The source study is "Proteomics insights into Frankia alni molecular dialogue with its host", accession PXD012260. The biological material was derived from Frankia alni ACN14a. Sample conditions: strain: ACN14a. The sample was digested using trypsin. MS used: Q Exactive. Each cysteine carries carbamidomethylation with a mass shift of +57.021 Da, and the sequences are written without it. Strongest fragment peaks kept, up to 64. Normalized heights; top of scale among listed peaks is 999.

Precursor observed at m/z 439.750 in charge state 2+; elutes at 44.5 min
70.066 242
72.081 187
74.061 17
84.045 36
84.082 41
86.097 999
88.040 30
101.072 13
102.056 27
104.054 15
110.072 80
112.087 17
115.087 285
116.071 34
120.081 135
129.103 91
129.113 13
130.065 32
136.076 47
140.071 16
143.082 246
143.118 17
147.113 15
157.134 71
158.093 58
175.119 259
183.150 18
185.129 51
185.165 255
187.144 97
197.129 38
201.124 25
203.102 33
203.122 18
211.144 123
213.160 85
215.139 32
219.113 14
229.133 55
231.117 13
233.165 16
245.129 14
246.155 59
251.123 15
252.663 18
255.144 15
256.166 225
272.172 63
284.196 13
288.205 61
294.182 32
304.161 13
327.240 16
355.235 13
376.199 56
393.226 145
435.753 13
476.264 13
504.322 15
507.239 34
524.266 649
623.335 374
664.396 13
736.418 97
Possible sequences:
1) AALVMFAR (confidence 99%)
PTMs: none
Formula: C40H67N11O9S
Share of listed intensity explained: 75%
Source protein: Uncharacterized protein (FRAAL6294, Q0RCB0)
Protein's organism: Frankia alni
Precursor neutral mass: 877.485 Da
Annotation:
immonium V: 72.081
immonium L/I: 86.097
immonium M: 104.054
immonium R-NH3: 112.087
a2+: 115.087
immonium F: 120.081
immonium R: 129.113
b2+: 143.082
int. AL-CO: 157.134
y1-NH3+: 158.093
y1+: 175.119
int. AL: 185.129
int. LV-CO: 185.165
int. VM-CO: 203.122
int. LV: 213.160
int. FA: 219.113
int. VM: 231.117
y2+: 246.155
b3+: 256.166
int. ALV: 284.196
a4+: 327.240
b4+: 355.235
y3-NH3+: 376.199
y3+: 393.226
y4-NH3+: 507.239
y4+: 524.266
y5+: 623.335
y6+: 736.418